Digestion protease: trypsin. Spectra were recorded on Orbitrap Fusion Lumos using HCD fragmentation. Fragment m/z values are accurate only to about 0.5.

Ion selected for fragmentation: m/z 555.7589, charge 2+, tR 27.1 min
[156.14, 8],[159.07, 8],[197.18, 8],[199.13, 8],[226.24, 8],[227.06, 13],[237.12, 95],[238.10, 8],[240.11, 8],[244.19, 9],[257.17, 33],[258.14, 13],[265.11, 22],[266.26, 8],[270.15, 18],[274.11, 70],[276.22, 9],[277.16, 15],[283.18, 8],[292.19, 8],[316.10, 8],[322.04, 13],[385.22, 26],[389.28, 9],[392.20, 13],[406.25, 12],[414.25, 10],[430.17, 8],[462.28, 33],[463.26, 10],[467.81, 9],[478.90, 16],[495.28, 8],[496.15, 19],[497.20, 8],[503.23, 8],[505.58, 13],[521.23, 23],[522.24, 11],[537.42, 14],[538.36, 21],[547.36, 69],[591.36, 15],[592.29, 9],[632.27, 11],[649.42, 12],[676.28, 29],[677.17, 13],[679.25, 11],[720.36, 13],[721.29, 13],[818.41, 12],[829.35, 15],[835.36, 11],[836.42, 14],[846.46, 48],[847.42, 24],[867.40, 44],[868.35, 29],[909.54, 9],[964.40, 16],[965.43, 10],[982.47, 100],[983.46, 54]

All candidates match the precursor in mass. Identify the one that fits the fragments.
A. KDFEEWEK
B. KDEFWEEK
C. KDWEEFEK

KDFEEWEK, listed as A. How many b and y ions match? 10 for A, 7 for B and 7 for C.

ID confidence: secure
What each peak is:
ion	m/z
y7	982.47
y7 isotope	983.46
y6	867.40
y3	462.28
y6 isotope	868.35
b7	964.40
y4	591.36
b2-NH3	227.06
y5	720.36
b5	649.42
b6-NH3	818.41
b5-NH3	632.27
b6	835.36
y3 isotope	463.26
y2	276.22
b2	244.19
W immonium	159.07
b2-H2O	226.24
b4-NH3	503.23